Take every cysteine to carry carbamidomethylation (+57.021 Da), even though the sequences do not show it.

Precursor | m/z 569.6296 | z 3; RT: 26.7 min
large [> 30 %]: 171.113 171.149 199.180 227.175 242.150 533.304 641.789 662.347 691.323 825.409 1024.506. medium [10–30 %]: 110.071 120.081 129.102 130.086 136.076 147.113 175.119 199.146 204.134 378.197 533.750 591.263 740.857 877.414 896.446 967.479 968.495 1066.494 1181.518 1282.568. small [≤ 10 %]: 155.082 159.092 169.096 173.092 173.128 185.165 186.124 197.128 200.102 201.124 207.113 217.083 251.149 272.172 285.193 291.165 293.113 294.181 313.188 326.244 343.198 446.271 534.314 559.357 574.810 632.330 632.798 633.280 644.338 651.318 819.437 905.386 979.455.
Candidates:
1. LIVVTDSCGRVESSGK - 99%
Chemical formula: C70H123N21O26S; Precursor error: +0.1 ppm; Explained intensity: 46%; Observed mass: 1705.867 Da
Annotated peaks: 199.180 is a2, 641.789 is y12^2, 227.175 is b2, 691.323 is y13^2, 129.102 is y1-H2O, 1282.568 is y12, 533.750 is y10^2, 740.857 is y14^2, 1066.494 is y10, 147.113 is y1, 204.134 is y2, 1181.518 is y11, 591.263 is y11^2, 378.197 is y4, 130.086 is y1-NH3, 326.244 is b3, 291.165 is y3, 819.437 is y8, 173.128 is int(VT-CO), 979.455 is y9, 201.124 is int(VT), 633.280 is y12-NH3^2, 217.083 is int(TD), 186.124 is y2-H2O

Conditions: Sample details: run type: standard. The spectra were recorded with HCD fragmentation. Sample: chemically synthesised peptides.